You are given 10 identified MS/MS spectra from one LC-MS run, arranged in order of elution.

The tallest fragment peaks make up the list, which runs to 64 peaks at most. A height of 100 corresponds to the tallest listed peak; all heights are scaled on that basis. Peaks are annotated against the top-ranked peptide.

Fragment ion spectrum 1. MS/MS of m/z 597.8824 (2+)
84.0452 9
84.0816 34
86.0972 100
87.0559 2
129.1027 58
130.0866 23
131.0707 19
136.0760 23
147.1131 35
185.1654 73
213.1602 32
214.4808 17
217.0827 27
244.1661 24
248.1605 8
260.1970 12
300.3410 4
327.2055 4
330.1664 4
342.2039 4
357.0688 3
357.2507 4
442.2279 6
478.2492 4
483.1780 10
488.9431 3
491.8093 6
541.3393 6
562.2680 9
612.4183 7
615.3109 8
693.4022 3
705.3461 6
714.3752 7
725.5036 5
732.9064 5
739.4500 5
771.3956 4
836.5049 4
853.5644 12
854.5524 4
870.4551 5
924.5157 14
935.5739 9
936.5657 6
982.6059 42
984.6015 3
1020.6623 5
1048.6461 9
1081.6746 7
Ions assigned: 147.1131 (y1) | 260.1970 (y2) | 612.4183 (y5) | 725.5036 (y6) | 853.5644 (y7) | 982.6059 (y8) | 491.8093 (y8^2) | 1081.6746 (y9) | 541.3393 (y9^2) | 213.1602 (b2) | 342.2039 (b3) | 739.4500 (b6) | 836.5049 (b7) | 935.5739 (b8) | 1048.6461 (b9) | 129.1027 (y1-18) | 130.0866 (y1-17) | 185.1654 (a2) | 1020.6623 (a9) | 84.0452 (immonium E-18) | 84.0816 (immonium K-17) | 86.0972 (immonium L/I)
Putative IDs:
* IVEQIRPVIK, probability 0.99
Precursor error: +0.5 ppm
Backbone bonds with an ion: 9 of 9
From protein: Inner membrane complex protein 1g, putative (PF3D7_0525800, Q8I3K7)

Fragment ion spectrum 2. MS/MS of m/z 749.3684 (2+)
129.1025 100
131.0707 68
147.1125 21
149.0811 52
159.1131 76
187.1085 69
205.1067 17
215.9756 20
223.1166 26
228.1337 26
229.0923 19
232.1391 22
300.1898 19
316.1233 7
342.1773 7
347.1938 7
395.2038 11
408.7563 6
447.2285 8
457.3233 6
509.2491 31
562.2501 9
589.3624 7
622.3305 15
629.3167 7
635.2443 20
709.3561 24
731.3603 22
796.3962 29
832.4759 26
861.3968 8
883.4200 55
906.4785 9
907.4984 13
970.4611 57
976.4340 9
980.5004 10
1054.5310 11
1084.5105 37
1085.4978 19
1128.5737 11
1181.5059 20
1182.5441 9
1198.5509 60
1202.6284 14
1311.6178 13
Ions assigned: 232.1391 (y2) | 395.2038 (y3) | 509.2491 (y4) | 622.3305 (y5) | 709.3561 (y6) | 796.3962 (y7) | 883.4200 (y8) | 970.4611 (y9) | 1084.5105 (y10) | 1198.5509 (y11) | 1311.6178 (y12) | 187.1085 (b2) | 300.1898 (b3) | 1181.5059 (y11-17) | 159.1131 (a2) | 228.1337 (int. IN) | 229.0923 (int. NN) | 316.1233 (int. NNS) | 342.1773 (int. INN)
Putative IDs:
* SVINNSSSSINYGR, probability 0.99
Precursor error: +0.2 ppm
Backbone bonds with an ion: 11 of 13
From protein: Eukaryotic translation initiation factor 5B (PF3D7_0607000, C6KSR8)

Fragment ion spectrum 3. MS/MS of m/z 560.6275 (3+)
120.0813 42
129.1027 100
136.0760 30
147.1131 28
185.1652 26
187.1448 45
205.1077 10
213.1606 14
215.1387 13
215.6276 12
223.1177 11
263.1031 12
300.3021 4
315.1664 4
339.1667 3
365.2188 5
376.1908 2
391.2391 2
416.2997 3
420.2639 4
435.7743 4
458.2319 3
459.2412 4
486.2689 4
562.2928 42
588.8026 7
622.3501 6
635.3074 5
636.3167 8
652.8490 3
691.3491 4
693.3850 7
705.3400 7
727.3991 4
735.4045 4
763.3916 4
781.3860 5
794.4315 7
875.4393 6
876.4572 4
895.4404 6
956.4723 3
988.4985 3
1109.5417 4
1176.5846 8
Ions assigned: 147.1131 (y1) | 391.2391 (y3) | 635.3074 (y5) | 1176.5846 (y10) | 588.8026 (y10^2) | 652.8490 (y11^2) | 263.1031 (b2) | 376.1908 (b3) | 459.2412 (b8^2) | 129.1027 (y1-18) | 486.2689 (b4-18) | 636.3167 (b11-18^2) | 120.0813 (immonium F)
Putative IDs:
* FDLKPTSQKEDMLK, probability 0.99
Precursor error: +0.4 ppm
Backbone bonds with an ion: 7 of 13
From protein: SNF2 helicase, putative (PF3D7_0624600, C6KT82)

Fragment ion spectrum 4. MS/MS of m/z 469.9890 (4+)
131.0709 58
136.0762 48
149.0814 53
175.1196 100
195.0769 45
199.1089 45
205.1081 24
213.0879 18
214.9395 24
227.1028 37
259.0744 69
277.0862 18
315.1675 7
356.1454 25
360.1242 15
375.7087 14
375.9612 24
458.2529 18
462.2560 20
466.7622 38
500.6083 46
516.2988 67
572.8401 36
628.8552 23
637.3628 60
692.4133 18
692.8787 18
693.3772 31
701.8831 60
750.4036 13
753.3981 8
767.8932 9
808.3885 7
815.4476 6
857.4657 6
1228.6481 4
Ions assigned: 175.1196 (y1) | 466.7622 (y7^2) | 516.2988 (y8^2) | 572.8401 (y9^2) | 637.3628 (y10^2) | 701.8831 (y11^2) | 750.4036 (y12^2) | 500.6083 (y12^3) | 375.7087 (y12^4) | 277.0862 (b2) | 458.2529 (y7-17^2) | 692.8787 (y11-18^2) | 213.0879 (b2-64) | 259.0744 (b2-18) | 360.1242 (b3-18) | 199.1089 (int. TP) | 227.1028 (int. PE) | 356.1454 (int. PEE) | 375.9612 (y12^4 iso1)
Putative IDs:
* EM(ox)TPEEIVNSRPFRR, probability 0.99
Precursor error: +0.4 ppm
Backbone bonds with an ion: 8 of 14
From protein: DNA/RNA-binding protein ALBA1 (ALBA1, Q8IAX8)

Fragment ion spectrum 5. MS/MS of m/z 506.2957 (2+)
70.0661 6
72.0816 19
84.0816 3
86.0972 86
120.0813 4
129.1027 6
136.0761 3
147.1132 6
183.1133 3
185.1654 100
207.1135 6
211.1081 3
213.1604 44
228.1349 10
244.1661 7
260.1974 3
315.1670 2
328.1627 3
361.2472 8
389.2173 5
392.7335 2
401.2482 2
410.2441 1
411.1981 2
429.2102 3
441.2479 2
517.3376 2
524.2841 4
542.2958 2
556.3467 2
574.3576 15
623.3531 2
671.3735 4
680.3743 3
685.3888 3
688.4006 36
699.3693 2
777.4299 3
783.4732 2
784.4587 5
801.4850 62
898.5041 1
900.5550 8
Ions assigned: 147.1132 (y1) | 244.1661 (y2) | 556.3467 (y5) | 685.3888 (y6) | 784.4587 (y7) | 392.7335 (y7^2) | 898.5041 (y8) | 228.1349 (b2) | 129.1027 (y1-18) | 211.1081 (b2-17) | 410.2441 (int. QALP) | 70.0661 (immonium P) | 72.0816 (immonium V) | 84.0816 (immonium K-17) | 86.0972 (immonium L/I)
Putative IDs:
* LNVEQALPK, probability 0.99
Precursor error: +0.8 ppm
Backbone bonds with an ion: 6 of 8
From protein: Copper transport protein (PF3D7_1439000, Q8IL79)

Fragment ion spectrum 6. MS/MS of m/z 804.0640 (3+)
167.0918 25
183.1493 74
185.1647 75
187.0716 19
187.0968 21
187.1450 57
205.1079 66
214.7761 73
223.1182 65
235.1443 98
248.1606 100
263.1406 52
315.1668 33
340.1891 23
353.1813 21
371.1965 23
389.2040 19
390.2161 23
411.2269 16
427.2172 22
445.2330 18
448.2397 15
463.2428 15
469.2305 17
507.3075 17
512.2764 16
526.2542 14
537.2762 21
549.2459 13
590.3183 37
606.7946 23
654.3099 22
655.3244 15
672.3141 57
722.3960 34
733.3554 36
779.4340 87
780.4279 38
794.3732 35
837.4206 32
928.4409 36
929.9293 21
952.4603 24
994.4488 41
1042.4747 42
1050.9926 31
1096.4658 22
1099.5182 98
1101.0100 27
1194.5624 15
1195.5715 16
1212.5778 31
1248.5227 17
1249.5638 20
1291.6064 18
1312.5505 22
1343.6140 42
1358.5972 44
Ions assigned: 507.3075 (y4) | 722.3960 (y6) | 837.4206 (y7) | 929.9293 (y15^2) | 994.4488 (y16^2) | 1050.9926 (y17^2) | 1099.5182 (y18^2) | 1042.4747 (y17-17^2) | 185.1647 (a2) | 340.1891 (int. PLE) | 469.2305 (int. PLEE)
Putative IDs:
* LVPLEEYEDKEDIDSQGFRK, probability 0.90
Precursor error: +0.1 ppm
Backbone bonds with an ion: 7 of 19
From protein: Uncharacterized protein (PF3D7_0828300, Q8IBB4)

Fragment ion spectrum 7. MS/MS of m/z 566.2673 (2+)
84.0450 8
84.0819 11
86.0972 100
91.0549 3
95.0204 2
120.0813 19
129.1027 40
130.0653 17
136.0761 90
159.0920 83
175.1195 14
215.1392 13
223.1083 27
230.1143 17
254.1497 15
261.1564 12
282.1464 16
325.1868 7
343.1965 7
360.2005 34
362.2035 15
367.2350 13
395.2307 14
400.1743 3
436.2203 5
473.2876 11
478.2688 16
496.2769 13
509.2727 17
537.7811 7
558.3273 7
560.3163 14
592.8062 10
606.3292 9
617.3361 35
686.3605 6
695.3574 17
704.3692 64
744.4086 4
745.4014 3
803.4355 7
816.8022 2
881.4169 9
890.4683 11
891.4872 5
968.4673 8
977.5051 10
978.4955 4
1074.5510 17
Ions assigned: 261.1564 (y2) | 362.2035 (y3) | 509.2727 (y4) | 695.3574 (y5) | 968.4673 (y7) | 129.1027 (y1-18) | 223.1083 (a2) | 84.0819 (immonium K-17) | 120.0813 (immonium F) | 136.0761 (immonium Y) | 159.0920 (immonium W)
Putative IDs:
* YSWWFTNK, probability 0.99
Precursor error: +1.3 ppm
Backbone bonds with an ion: 5 of 7
From protein: Rhoptry protein (PF3D7_1229300, Q8I5C6)

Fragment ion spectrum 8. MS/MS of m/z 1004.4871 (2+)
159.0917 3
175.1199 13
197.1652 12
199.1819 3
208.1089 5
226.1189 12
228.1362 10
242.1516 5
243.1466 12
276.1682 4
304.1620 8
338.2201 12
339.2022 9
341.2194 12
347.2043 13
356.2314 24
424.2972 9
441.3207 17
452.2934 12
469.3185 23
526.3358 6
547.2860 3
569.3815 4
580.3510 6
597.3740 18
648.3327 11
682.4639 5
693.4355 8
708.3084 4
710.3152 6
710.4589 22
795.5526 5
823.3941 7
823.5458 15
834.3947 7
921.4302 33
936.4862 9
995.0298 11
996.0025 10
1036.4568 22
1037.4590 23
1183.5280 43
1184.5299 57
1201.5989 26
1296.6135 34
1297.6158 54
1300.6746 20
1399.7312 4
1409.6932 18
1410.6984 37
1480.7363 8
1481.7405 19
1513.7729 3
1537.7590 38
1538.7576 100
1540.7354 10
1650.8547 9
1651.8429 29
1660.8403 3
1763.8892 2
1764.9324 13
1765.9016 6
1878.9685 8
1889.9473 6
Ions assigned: 175.1199 (y1) | 304.1620 (y2) | 710.3152 (y5) | 823.3941 (y6) | 936.4862 (y7) | 1201.5989 (y9) | 1300.6746 (y10) | 1399.7312 (y11) | 1513.7729 (y12) | 708.3084 (b6)
Putative IDs:
* FSEMNVVHQILNYEER, probability 0.90
Precursor error: +3.8 ppm
Backbone bonds with an ion: 9 of 15
From protein: Mature parasite-infected erythrocyte surface antigen (PF3D7_0500800, Q8I492)

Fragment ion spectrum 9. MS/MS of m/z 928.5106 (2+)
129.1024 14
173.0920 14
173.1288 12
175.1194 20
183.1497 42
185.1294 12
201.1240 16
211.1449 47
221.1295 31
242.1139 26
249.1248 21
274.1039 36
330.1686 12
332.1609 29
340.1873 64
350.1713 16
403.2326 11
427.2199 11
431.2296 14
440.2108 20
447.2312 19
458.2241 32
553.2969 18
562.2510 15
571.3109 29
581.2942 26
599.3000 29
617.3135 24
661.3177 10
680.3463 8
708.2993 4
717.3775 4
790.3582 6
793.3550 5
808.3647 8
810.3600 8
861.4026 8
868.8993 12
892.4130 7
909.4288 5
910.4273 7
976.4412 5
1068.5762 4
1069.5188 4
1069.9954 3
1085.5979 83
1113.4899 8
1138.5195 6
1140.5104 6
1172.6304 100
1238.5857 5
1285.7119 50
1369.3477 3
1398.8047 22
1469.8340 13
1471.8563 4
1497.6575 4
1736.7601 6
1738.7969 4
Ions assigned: 175.1194 (y1) | 403.2326 (y3) | 1085.5979 (y10) | 1172.6304 (y11) | 1285.7119 (y12) | 1398.8047 (y13) | 1469.8340 (y14) | 274.1039 (b3) | 458.2241 (b5) | 571.3109 (b6) | 1068.5762 (y10-17) | 440.2108 (b5-18) | 553.2969 (b6-18) | 173.1288 (int. LS-28) | 185.1294 (int. IA) | 201.1240 (int. LS)
Putative IDs:
* TGDIALLSPNGSLTIIDR, probability 0.90
Precursor error: +0.8 ppm
Backbone bonds with an ion: 8 of 17
From protein: Long-chain-fatty-acid--CoA ligase (PF3D7_0525100, Q8I3L4)

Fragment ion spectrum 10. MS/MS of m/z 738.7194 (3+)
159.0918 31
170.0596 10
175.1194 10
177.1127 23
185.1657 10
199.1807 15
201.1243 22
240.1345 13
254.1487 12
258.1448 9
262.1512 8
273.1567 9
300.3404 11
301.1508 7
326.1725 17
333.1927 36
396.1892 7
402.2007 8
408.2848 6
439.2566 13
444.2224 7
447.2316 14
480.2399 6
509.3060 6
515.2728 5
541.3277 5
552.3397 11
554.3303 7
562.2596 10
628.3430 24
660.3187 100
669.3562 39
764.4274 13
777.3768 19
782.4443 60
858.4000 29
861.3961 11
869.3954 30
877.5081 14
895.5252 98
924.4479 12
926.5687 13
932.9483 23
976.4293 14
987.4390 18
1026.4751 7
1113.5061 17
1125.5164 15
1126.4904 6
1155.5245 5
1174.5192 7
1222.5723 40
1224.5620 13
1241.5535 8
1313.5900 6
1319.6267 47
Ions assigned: 333.1927 (y2) | 777.3768 (y6) | 924.4479 (y7) | 1125.5164 (y9) | 1222.5723 (y10) | 1319.6267 (y11) | 660.3187 (y11^2) | 554.3303 (b5) | 669.3562 (b6) | 782.4443 (b7) | 895.5252 (b8) | 444.2224 (y3-18) | 764.4274 (b7-18) | 877.5081 (b8-18) | 439.2566 (b8-18^2) | 201.1243 (int. SL) | 326.1725 (int. PLD) | 396.1892 (int. PPSN) | 552.3397 (int. PLDLL) | 159.0918 (immonium W)
Putative IDs:
* KTNPLDLLPPSNFSLDEWK, probability 0.99
Precursor error: -0.2 ppm
Backbone bonds with an ion: 9 of 18
From protein: Elongation factor 1-gamma, putative (PF3D7_1338300, A0A5K1K967)

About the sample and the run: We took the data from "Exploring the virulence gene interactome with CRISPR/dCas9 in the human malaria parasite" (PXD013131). The material is from Plasmodium falciparum 3D7. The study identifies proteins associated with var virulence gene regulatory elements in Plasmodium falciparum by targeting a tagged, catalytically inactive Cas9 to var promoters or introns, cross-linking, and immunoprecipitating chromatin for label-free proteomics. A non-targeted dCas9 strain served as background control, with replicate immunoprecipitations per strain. Experimental condition: strain: 3D7. Digest: trypsin. Setup: Q Exactive HF-X, HCD.